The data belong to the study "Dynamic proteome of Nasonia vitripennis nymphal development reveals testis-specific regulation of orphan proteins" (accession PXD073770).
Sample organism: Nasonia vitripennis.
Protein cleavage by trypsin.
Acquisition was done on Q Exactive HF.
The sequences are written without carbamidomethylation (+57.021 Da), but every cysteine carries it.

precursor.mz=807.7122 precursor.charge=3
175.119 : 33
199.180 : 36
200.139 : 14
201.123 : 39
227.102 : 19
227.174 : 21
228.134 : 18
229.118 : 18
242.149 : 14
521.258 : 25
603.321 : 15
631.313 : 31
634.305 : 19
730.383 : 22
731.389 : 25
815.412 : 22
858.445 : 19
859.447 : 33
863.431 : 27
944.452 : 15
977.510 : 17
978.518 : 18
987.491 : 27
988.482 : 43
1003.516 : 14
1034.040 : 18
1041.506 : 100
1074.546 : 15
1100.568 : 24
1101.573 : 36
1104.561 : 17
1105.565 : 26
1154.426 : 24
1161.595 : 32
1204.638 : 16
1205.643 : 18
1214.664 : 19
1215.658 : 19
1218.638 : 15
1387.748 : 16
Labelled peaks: y(6) at 815.412 | y(7) +E at 944.452 | y(8) +P at 1041.506 | y(8)(2+) at 521.258
Suggested sequence: VFIM[+15.9949]DNCEELIPEYLNFMK
Assignment confidence: about even, 60%
Neutral mass: 2420.115 Da